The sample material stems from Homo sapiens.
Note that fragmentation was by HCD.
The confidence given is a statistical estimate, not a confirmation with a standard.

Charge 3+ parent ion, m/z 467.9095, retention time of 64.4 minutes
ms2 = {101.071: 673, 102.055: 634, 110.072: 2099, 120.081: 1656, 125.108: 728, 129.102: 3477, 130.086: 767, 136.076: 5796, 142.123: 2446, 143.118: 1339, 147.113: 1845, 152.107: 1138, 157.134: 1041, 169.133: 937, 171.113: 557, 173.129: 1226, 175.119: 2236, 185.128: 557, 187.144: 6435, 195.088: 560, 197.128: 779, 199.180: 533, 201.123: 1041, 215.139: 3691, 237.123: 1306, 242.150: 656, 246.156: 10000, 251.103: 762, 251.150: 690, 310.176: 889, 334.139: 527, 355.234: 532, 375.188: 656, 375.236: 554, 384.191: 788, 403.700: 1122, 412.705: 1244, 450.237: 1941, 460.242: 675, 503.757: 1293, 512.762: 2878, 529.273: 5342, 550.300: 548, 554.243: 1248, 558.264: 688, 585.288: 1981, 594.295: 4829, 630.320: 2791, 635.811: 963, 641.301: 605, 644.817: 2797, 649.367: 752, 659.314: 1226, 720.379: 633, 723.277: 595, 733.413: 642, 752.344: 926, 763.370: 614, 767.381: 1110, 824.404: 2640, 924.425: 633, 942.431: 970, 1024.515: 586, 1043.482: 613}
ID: LTYSIGHTPADAR, almost certain
Modified residues: none | Formula: C61H96N18O20 | Cleavages seen: 9 of 12 | Taxon: Homo sapiens | Observed mass: 1400.707 Da
What each peak is:
- 110.072: Imm-H
- 136.076: Imm-Y
- 143.118: internal IG-CO
- 171.113: internal IG
- 173.129: internal SI-CO
- 175.119: y1
- 187.144: a2
- 195.088: internal GH
- 197.128: b2-H2O
- 201.123: internal SI
- 215.139: b2
- 246.156: y2
- 251.103: internal YS
- 375.188: y7-H2O++
- 384.191: y7++
- 403.700: y8-H2O++
- 412.705: y8++
- 460.242: y9-H2O++
- 503.757: y10-H2O++
- 512.762: y10++
- 529.273: y5
- 585.288: y11-H2O++
- 594.295: y11++
- 630.320: y6
- 635.811: y12-H2O++
- 644.817: y12++
- 767.381: y7
- 824.404: y8
- 1024.515: y10